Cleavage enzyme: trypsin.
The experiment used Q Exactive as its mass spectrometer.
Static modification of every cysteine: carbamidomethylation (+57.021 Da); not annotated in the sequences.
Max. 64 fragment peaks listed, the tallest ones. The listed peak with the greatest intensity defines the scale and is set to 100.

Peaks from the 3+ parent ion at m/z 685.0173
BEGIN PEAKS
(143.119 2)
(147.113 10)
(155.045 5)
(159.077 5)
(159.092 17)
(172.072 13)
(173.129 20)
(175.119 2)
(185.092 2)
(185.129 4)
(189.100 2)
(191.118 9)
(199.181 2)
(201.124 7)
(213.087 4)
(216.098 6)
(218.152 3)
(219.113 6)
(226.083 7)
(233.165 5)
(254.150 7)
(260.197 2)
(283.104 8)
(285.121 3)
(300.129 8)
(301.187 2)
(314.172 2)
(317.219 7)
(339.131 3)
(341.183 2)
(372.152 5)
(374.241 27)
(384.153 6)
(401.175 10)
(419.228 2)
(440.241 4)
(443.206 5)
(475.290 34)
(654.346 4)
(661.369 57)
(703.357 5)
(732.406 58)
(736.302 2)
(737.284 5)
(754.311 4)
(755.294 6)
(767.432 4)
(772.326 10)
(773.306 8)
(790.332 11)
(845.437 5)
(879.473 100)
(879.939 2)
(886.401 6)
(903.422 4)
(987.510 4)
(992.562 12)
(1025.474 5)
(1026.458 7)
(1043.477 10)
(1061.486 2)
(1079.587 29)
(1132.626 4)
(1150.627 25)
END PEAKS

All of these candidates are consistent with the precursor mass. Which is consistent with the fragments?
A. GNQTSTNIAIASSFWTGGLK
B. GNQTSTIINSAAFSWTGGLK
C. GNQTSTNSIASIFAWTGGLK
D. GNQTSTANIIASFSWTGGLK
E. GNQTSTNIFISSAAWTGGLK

C, i.e. GNQTSTNSIASIFAWTGGLK. Matched ions (b and y): 9 for A, 9 for B, 18 for C, 9 for D and 10 for E.

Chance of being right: 99%
Ions assigned: 147.113 y1, 260.197 y2, 317.219 y3, 374.241 y4, 475.290 y5, 661.369 y6, 732.406 y7, 879.473 y8, 440.241 y8++, 992.562 y9, 1079.587 y10, 1150.627 y11, 172.072 b2, 300.129 b3, 401.175 b4, 790.332 b8, 903.422 b9, 1061.486 b11, 1132.626 y11-H2O, 155.045 b2-NH3, 283.104 b3-NH3, 384.153 b4-NH3, 772.326 b8-H2O, 773.306 b8-NH3, 1043.477 b11-H2O, 159.077 int AS, 173.129 int SI-CO, 191.118 int FA-CO, 201.124 int SI, 216.098 int TN, 219.113 int FA, 419.228 int ASIF, 159.092 imm. W
Probable second peptide in the scan: LAEPTAALIVGLAGDYSHIAAPATTDAK, charge 4, m/z 685.12; its peaks: 185.129 b2, 218.152 y2, 314.172 b3, 654.346 b7, 767.432 b8, 845.437 y9